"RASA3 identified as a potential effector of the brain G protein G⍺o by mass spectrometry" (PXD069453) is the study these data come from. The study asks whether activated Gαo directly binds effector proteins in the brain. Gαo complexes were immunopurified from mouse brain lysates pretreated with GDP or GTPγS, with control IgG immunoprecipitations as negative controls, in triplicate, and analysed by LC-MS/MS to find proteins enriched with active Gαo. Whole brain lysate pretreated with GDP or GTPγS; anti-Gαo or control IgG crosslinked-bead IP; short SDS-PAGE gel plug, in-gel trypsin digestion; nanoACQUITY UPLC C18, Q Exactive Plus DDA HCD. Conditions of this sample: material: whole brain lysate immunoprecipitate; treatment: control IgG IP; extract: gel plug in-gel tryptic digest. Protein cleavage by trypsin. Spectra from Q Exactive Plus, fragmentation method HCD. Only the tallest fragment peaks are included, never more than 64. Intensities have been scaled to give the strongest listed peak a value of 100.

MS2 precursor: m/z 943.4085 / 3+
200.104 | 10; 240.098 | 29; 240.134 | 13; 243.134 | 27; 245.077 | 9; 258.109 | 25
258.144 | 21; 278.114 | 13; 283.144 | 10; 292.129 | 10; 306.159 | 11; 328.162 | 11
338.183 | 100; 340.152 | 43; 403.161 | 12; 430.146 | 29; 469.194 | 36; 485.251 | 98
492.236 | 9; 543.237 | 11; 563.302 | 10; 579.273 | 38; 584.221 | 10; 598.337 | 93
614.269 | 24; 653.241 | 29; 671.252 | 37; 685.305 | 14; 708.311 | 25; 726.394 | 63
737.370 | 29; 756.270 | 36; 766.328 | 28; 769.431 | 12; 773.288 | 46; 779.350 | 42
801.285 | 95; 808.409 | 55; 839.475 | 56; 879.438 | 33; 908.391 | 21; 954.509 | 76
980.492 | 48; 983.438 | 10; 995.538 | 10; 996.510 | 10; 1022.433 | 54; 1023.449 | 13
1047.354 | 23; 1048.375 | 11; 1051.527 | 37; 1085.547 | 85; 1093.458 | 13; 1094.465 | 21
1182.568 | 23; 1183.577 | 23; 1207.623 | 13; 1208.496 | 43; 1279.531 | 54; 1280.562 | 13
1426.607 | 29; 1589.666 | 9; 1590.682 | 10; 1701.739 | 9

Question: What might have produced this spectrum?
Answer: (pyro)-QDLEDSLQAQQYFADANEAESWMR
Assignment confidence: 0.99
Runners-up: none found

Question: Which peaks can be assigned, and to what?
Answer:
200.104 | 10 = n/a; 240.098 | 29 = n/a; 240.134 | 13 = n/a; 243.134 | 27 = n/a; 245.077 | 9 = n/a; 258.109 | 25 = int ADA
258.144 | 21 = n/a; 278.114 | 13 = n/a; 283.144 | 10 = n/a; 292.129 | 10 = n/a; 306.159 | 11 = y2+; 328.162 | 11 = int QAQ
338.183 | 100 = n/a; 340.152 | 43 = b3+; 403.161 | 12 = int ESW; 430.146 | 29 = n/a; 469.194 | 36 = b4+; 485.251 | 98 = n/a
492.236 | 9 = y3+; 543.237 | 11 = n/a; 563.302 | 10 = n/a; 579.273 | 38 = y4+; 584.221 | 10 = b5+; 598.337 | 93 = n/a
614.269 | 24 = n/a; 653.241 | 29 = b6-H2O+; 671.252 | 37 = b6+; 685.305 | 14 = n/a; 708.311 | 25 = y5+; 726.394 | 63 = n/a
737.370 | 29 = n/a; 756.270 | 36 = n/a; 766.328 | 28 = b7-H2O+; 769.431 | 12 = n/a; 773.288 | 46 = n/a; 779.350 | 42 = y6+
801.285 | 95 = n/a; 808.409 | 55 = n/a; 839.475 | 56 = n/a; 879.438 | 33 = n/a; 908.391 | 21 = y7+; 954.509 | 76 = n/a
980.492 | 48 = n/a; 983.438 | 10 = b9+; 995.538 | 10 = n/a; 996.510 | 10 = n/a; 1022.433 | 54 = y8+; 1023.449 | 13 = n/a
1047.354 | 23 = n/a; 1048.375 | 11 = n/a; 1051.527 | 37 = n/a; 1085.547 | 85 = n/a; 1093.458 | 13 = y9+; 1094.465 | 21 = b10-NH3+
1182.568 | 23 = n/a; 1183.577 | 23 = n/a; 1207.623 | 13 = n/a; 1208.496 | 43 = y10+; 1279.531 | 54 = y11+; 1280.562 | 13 = n/a
1426.607 | 29 = y12+; 1589.666 | 9 = y13+; 1590.682 | 10 = y13+ 13C; 1701.739 | 9 = n/a